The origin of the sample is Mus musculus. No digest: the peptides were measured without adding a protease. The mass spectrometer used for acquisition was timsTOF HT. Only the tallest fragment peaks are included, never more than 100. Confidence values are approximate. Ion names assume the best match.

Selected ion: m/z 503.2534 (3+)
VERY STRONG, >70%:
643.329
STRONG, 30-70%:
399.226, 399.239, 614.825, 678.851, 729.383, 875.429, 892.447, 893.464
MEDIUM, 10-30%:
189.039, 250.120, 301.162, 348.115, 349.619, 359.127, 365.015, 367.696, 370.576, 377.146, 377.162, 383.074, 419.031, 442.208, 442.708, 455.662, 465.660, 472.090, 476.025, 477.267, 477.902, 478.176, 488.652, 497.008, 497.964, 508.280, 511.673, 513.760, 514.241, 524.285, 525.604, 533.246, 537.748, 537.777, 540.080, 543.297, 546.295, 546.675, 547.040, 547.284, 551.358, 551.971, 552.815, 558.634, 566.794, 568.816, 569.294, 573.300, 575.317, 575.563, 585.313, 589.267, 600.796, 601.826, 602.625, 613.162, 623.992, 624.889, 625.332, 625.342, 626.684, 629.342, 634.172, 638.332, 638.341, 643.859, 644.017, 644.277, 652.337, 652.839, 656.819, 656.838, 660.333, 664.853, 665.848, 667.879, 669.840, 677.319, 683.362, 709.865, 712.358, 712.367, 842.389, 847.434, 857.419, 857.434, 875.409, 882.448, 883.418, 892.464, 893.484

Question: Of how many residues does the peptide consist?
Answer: Its length is 14 residues.

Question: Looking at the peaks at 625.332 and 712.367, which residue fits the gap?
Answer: The match is serine (S): gap 87.035, residue mass 87.032.

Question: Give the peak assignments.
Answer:
883.418: y9
442.208: y9^2
399.239: b3
625.332: b5
712.367: b6
875.429: b7
537.777: b9^2
573.300: b10^2
652.337: b12^2
857.419: b7-H2O
614.825: b11-H2O^2
643.329: b12-H2O^2
678.851: b13-H2O^2
847.434: a7
652.839: b12^2 iso1

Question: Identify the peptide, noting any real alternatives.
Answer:
1. RELPESYKAATGAD (confidence 99%)